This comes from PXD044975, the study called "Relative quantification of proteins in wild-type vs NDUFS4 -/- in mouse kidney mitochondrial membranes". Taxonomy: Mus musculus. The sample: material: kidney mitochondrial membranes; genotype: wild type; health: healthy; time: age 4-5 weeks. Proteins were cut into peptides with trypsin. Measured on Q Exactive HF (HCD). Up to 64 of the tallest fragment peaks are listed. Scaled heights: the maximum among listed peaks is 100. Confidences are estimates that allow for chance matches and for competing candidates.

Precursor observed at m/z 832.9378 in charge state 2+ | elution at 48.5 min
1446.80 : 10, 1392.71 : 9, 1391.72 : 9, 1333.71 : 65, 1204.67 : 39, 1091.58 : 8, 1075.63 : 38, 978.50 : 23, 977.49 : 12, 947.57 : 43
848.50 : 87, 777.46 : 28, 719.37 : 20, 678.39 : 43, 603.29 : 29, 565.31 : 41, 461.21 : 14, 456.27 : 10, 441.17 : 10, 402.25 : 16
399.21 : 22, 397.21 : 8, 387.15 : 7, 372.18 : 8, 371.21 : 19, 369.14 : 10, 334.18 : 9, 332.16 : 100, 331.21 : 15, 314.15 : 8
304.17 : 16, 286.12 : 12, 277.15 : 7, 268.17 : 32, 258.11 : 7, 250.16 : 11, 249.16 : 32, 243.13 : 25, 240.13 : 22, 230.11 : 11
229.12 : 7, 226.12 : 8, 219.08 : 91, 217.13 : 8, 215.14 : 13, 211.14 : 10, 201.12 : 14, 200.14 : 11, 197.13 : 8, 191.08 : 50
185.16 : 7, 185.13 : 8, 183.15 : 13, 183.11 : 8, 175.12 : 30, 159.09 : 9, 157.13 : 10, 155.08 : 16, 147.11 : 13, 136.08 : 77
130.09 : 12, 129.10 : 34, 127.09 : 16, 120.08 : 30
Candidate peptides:
  M[+15.9949]AIEEQVAVIYAGVR (0.99)
Theoretical neutral mass: 1663.8603 Da
Error: +0.4 ppm
Intensity explained: 70%
Marked peaks: 332.16: b3, 219.08: b2, 848.50: y8, 136.08: immonium Y, 1333.71: y12, 191.08: a2, 947.57: y9, 678.39: y6, 565.31: y5, 1204.67: y11, 1075.63: y10, 268.17: b3-CH4SO, 249.16: int. IY-CO, 175.12: y1, 777.46: y7, 243.13: int. IE, 155.08: b2-CH4SO, 402.25: y4, 304.17: a3, 331.21: y3, 461.21: b4, 215.14: int. IE-CO, 230.11: int. EQ-CO, 1446.80: y13, 369.14: int. EEQ-H2O, 157.13: int. AI-CO, 314.15: b3-H2O, 397.21: b4-CH4SO, 185.13: int. AI, 372.18: int. IEE, 258.11: int. EQ, 387.15: int. EEQ, 277.15: int. IY